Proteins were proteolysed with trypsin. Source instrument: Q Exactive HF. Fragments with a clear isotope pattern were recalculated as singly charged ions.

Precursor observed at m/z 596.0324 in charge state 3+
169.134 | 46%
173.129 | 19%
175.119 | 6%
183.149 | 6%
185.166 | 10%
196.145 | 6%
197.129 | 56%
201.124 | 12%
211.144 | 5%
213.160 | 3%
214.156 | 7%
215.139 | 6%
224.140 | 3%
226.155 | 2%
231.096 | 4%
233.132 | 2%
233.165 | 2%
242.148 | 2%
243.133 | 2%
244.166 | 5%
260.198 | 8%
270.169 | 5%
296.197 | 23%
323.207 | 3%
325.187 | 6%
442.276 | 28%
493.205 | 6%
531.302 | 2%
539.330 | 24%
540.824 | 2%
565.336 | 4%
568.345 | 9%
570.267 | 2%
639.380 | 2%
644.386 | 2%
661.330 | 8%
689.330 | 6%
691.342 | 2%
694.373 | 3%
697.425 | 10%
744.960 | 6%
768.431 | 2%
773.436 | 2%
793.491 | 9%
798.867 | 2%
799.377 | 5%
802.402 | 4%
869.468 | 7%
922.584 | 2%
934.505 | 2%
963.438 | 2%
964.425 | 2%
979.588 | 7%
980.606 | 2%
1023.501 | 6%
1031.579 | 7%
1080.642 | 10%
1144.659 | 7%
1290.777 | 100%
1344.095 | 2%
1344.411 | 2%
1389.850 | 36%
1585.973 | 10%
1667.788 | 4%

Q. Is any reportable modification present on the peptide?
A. Negative.

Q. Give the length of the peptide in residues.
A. Its length is 18 residues.

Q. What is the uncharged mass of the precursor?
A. 1785.075 Da, from (m/z − 1.00728) × 3.

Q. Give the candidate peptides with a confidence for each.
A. VTPVVPLTGPKPSGPVLK 99%

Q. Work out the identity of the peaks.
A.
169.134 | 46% ?
173.129 | 19% a2+
175.119 | 6% ?
183.149 | 6% ?
185.166 | 10% ?
196.145 | 6% ?
197.129 | 56% ?
201.124 | 12% b2+
211.144 | 5% ?
213.160 | 3% ?
214.156 | 7% ?
215.139 | 6% ?
224.140 | 3% ?
226.155 | 2% ?
231.096 | 4% ?
233.132 | 2% ?
233.165 | 2% ?
242.148 | 2% ?
243.133 | 2% ?
244.166 | 5% ?
260.198 | 8% y2+
270.169 | 5% ?
296.197 | 23% internal-PVV
323.207 | 3% internal-PKP
325.187 | 6% ?
442.276 | 28% ?
493.205 | 6% ?
531.302 | 2% ?
539.330 | 24% ?
540.824 | 2% y11++
565.336 | 4% ?
568.345 | 9% ?
570.267 | 2% ?
639.380 | 2% ?
644.386 | 2% ?
661.330 | 8% ?
689.330 | 6% ?
691.342 | 2% ?
694.373 | 3% ?
697.425 | 10% y7+
744.960 | 6% y15++
768.431 | 2% ?
773.436 | 2% ?
793.491 | 9% y16++
798.867 | 2% ?
799.377 | 5% ?
802.402 | 4% ?
869.468 | 7% ?
922.584 | 2% y9+
934.505 | 2% ?
963.438 | 2% ?
964.425 | 2% ?
979.588 | 7% y10+
980.606 | 2% ?
1023.501 | 6% ?
1031.579 | 7% ?
1080.642 | 10% y11+
1144.659 | 7% ?
1290.777 | 100% y13+
1344.095 | 2% ?
1344.411 | 2% ?
1389.850 | 36% y14+
1585.973 | 10% y16+
1667.788 | 4% ?